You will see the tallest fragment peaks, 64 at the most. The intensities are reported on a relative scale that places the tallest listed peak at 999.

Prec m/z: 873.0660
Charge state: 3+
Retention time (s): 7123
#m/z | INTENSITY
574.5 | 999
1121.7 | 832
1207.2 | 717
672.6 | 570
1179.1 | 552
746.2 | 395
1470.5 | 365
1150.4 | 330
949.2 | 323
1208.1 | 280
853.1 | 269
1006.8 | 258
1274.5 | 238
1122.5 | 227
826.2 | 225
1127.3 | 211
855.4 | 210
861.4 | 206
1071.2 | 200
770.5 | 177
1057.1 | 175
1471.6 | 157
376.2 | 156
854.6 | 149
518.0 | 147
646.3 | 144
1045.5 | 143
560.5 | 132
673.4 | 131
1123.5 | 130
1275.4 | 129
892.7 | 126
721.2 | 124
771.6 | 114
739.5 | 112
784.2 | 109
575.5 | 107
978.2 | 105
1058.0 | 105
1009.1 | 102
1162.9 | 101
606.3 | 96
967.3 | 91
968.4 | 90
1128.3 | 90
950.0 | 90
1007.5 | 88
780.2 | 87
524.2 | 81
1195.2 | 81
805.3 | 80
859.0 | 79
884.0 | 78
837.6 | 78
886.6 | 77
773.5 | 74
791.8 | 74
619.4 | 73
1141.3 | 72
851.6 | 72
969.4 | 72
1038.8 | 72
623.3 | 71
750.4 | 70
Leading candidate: HLC[Carbamidomethyl]LPEGRALPVFC[Carbamidomethyl]DMDTEGGGW
Match probability: 90%
Not ruled out: none found
Molecular formula: C113H169N31O35S3
Bond coverage: 13 of 22
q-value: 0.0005
Protein match: Ficolin-3 (FCN3, O75636)
Residues: 108-130
Species: Homo sapiens
Measured neutral mass: 2616.176 Da
Order not fixed by the main ion series: H1-L4, P5-E6, G7-A9, P11-V12, D15-M16
Identified fragments:
574.5 → b10++
1121.7 → b19++
1207.2 → b22++
672.6 → b12++
746.2 → b13++
1470.5 → y13
1150.4 → b20++
949.2 → b16++
1006.8 → b17++
1274.5 → y11
826.2 → b14++
1127.3 → y10
1057.1 → b18++
1471.6 → y13 isotope
376.2 → y4
518.0 → b9++
1275.4 → y11 isotope
721.2 → y7
606.3 → y6
967.3 → y9
1128.3 → y10 isotope
524.2 → b4
805.3 → b22+++
1141.3 → b20-H2O++
750.4 → b6

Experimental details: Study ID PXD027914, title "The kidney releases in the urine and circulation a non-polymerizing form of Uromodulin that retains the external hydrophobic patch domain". Sample: Homo sapiens. Sample details: method: Orbitrap Fusion Lumos, chymotrypsin digest, CID. Digestion enzyme: chymotrypsin. Spectra were acquired by CID fragmentation. Fragment masses are of low resolution, good to about 0.5 m/z.